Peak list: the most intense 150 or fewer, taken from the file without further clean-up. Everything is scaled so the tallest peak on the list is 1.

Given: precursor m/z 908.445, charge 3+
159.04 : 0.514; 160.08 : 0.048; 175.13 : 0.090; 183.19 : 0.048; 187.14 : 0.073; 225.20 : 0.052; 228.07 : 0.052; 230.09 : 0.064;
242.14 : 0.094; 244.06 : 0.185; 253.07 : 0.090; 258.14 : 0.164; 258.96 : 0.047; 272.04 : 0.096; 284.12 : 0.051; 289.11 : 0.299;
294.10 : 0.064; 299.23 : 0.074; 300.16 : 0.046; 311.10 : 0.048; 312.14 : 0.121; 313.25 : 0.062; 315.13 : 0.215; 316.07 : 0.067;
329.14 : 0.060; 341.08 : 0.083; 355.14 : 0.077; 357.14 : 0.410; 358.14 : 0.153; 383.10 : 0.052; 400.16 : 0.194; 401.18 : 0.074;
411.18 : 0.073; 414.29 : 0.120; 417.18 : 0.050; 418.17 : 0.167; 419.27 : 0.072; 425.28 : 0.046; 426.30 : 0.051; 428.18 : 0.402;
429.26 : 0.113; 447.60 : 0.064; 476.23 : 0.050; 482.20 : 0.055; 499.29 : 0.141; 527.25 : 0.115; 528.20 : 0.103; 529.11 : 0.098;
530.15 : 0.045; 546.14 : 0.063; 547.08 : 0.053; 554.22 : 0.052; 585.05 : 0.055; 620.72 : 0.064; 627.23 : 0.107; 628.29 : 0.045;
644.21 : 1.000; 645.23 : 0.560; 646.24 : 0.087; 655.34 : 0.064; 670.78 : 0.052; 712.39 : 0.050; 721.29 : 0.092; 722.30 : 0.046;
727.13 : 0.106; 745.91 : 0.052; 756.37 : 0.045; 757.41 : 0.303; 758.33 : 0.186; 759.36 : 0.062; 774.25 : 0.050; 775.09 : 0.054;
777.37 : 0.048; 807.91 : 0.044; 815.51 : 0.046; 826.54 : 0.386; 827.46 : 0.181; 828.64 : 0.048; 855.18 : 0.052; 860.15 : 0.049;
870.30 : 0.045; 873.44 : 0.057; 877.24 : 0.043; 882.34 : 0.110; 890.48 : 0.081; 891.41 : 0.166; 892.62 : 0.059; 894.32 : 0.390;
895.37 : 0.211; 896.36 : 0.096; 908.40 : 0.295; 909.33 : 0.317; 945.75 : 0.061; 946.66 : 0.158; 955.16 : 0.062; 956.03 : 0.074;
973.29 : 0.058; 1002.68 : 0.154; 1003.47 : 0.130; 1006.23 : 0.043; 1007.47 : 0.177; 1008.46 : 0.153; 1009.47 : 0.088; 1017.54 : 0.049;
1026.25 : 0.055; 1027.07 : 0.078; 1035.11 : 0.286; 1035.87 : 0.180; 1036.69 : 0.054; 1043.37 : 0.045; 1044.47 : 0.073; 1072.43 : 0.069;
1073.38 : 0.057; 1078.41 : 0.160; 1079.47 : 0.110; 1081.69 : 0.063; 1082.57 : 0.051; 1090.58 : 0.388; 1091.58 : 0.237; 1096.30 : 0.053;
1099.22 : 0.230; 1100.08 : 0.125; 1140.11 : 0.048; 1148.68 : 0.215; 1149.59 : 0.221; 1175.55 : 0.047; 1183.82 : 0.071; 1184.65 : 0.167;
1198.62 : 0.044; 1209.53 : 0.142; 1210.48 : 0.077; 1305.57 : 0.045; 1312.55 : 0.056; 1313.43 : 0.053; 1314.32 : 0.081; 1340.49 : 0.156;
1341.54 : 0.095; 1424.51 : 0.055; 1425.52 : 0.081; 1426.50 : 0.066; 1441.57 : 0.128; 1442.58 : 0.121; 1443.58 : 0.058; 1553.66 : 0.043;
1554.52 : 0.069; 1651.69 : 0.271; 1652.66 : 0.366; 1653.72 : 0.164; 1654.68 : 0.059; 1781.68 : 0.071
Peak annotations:
y1 +R	175.13
y2 +N	289.11
y3 +E	418.17
y5 +PE	644.21
y6 +I	757.41
y7 +H	894.32
y8 +L	1007.47
y9 +A	1078.41
y10 +M	1209.53
y11 +M	1340.49
y11²⁺	670.78
y12 +T	1441.57
y12²⁺	721.29
y14 +PL	1651.69
y14²⁺	826.54
y15²⁺ +E	891.41
y16²⁺ +Q	955.16
y17²⁺ +C(cam)	1035.11
y18²⁺ +Q	1099.22
y19²⁺ +V	1148.68
y22²⁺ +GWA	1305.57
b3 +LGW	357.14
b4 +A	428.18
b5 +V	527.25
b6 +Q	655.34
b9 +C(cam)QE	1072.43
y2-NH3	272.04
y5-NH3	627.23
a3	329.14
a5	499.29
a9	1044.47
y3-H2O or a4	400.16
Imm-W	159.04
b4 M+1	429.26
y5-NH3 M+1	628.29
y5 M+1	645.23
y6 M+1	758.33
y7 M+1	895.37
b9 M+1	1073.38
y9 M+1	1079.47
y10 M+1	1210.48
y11 M+1	1341.54
y12 M+1	1442.58
Sequences that fit:
1. LGWAVQC(cam)QEPLTMMALHIPEENR, 0.99
PTMs: carbamidomethylation on C7
Elemental formula: C118H187N33O35S3
Bond coverage: 19 of 22
Protein: Ryanodine receptor 1 (RYR1, P21817)
Position in protein: 1623-1645
Species: Homo sapiens
Neutral mass: 2722.313 Da

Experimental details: Organism of origin: Homo sapiens. Sample conditions: material: skeletal muscle biopsy; clinical group: healthy (no neuromuscular disorder); extract: whole tissue protein lysate, tryptic digest. Enzymatic digestion was performed using trypsin. Instrument used: Orbitrap Fusion Lumos. Fragmentation used: HCD. Fragment tolerance: 0.5 m/z.